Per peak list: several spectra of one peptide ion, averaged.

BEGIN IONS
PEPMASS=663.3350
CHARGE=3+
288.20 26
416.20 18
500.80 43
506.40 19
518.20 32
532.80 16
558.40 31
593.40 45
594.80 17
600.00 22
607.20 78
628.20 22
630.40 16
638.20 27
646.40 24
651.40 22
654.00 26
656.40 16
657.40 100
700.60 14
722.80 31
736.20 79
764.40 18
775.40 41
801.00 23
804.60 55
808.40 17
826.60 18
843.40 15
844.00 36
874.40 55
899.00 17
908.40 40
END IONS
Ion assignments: y_2 = 288.20; y_3 = 416.20; y_5 = 657.40; y_6 = 804.60; y_8²⁺ = 500.80; y_10²⁺ = 607.20; y_12²⁺ = 736.20; y_14²⁺ = 843.40; y_15²⁺ = 908.40; b_4 = 518.20; b_5 = 646.40; b_6 = 775.40; b_7 = 874.40; b_12²⁺ = 722.80; b_5-H2O = 628.20
Peptide call: [Acetyl]-MESQQEVNPVFLQQLR
Confidence in the match: very strong, 99%
Calculated monoisotopic mass: 1986.9833 Da
Intensity explained: 62%
Cleavages seen: 12 of 15
Order taken from the database: S3-Q4, P9-V10, L15-R16

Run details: Sample organism: Danio rerio. Spectra were acquired by CID fragmentation. Fragments were measured at unit resolution, so match them within 0.5 m/z.